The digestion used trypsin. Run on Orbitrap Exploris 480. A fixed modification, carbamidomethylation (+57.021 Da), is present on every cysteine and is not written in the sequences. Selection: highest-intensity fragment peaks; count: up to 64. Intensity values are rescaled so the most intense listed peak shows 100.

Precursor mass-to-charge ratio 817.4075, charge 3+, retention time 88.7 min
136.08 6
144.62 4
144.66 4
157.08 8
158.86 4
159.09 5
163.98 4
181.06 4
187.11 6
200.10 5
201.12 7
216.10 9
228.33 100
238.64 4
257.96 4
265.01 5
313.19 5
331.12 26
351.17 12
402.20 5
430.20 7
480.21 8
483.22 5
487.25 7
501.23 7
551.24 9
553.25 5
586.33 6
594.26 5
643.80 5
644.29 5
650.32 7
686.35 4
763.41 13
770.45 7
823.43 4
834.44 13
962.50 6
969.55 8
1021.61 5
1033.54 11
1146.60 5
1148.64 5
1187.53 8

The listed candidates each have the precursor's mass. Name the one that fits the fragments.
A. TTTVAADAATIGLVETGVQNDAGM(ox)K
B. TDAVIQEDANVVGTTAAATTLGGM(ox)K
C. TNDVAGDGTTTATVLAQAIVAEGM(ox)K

Answer C: TNDVAGDGTTTATVLAQAIVAEGM(ox)K.

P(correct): 0.99
Assigned peaks:
216.10 → b2
313.19 → internal-LAQ
331.12 → b3
351.17 → y3
430.20 → b4
480.21 → y4
483.22 → b5-H2O
487.25 → y5-CH4SO
501.23 → b5
551.24 → y5
650.32 → y6
763.41 → y7
770.45 → y8-CH4SO
834.44 → y8
962.50 → y9
1033.54 → y10
1146.60 → y11
1187.53 → b13-H2O